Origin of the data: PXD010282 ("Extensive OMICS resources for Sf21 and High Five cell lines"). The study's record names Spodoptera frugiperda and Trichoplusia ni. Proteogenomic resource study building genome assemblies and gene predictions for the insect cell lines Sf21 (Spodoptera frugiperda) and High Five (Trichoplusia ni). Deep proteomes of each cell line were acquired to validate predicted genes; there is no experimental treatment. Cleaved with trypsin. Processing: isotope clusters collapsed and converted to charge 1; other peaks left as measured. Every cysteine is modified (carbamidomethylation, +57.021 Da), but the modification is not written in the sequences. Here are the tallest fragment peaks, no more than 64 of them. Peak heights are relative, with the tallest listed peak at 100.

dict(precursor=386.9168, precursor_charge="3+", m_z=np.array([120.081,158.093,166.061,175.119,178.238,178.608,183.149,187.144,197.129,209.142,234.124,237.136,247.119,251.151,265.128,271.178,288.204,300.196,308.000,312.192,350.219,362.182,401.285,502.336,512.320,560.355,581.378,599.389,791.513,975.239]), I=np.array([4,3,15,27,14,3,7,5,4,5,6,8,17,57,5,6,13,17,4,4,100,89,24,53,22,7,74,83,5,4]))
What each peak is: 158.093 y1-NH3 | 175.119 y1 | 197.129 internal VP | 209.142 internal HV-CO | 237.136 internal HV | 251.151 b2 | 271.178 y2-NH3 | 288.204 y2 | 300.196 y5++ | 312.192 internal IPT | 350.219 b3 | 401.285 y3 | 502.336 y4 | 560.355 b5 | 581.378 y5-H2O | 599.389 y5 | 791.513 y7-H2O
Assignment: IHVPIPTILR
Confidence: 0.99
Mods: none
Monoisotopic mass: 1157.7285 Da
Explained intensity: 72%
Cleavages seen: 7 of 9
Precursor neutral mass: 1157.729 Da